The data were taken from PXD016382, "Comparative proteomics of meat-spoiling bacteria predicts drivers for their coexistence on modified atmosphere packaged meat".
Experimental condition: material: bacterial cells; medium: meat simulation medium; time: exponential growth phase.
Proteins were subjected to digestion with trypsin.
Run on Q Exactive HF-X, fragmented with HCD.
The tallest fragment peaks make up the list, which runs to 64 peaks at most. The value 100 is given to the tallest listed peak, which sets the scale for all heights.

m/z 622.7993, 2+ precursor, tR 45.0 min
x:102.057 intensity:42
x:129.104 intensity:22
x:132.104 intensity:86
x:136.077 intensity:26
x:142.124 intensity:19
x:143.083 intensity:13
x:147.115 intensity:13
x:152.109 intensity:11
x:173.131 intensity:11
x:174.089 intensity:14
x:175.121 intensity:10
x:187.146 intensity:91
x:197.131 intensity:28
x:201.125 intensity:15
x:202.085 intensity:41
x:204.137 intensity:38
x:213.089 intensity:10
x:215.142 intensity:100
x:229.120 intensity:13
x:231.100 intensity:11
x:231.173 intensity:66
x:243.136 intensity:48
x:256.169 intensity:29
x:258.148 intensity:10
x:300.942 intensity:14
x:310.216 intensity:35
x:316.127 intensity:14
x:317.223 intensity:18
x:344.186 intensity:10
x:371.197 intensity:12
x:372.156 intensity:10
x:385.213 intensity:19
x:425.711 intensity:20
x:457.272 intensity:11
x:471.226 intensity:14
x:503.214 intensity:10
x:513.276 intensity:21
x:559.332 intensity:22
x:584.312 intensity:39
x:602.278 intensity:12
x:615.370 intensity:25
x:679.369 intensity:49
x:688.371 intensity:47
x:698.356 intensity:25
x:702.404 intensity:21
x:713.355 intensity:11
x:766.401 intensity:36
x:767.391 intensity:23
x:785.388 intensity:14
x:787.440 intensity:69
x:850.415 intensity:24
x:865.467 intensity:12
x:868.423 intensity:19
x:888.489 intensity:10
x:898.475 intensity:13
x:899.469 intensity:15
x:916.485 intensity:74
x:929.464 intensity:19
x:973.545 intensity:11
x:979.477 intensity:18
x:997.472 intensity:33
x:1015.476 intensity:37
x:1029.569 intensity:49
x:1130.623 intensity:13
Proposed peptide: NSNYSPLM[Oxidation]FR
Assignment confidence: fairly confident, 90%
Modified residues: oxidation on M8; Chemical formula: C54H81N15O17S; Monoisotopic mass: 1243.5656 Da; Precursor error: +14.8 ppm; Bond coverage: 5 of 9; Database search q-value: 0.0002; Observed mass: 1243.584 Da; Residues whose order the peaks leave open: N1-S2, P6-F9
Assigned peaks:
  175.121 y_1
  679.369 y_5
  766.401 y_6
  929.464 y_7
  202.085 b_2
  316.127 b_3
  615.370 y_5-CH4SO
  702.404 y_6-CH4SO
  865.467 y_7-CH4SO
  174.089 a_2
  136.077 Y immonium
Another precursor seems to contribute: LTIEVENQIGK (2+), giving y_1 147.115, y_2 204.137, b_2 215.142, y_3 317.223, b_4 457.272, y_6 688.371, y_7 787.440, y_8 916.485, y_9 1029.569, y_10 1130.623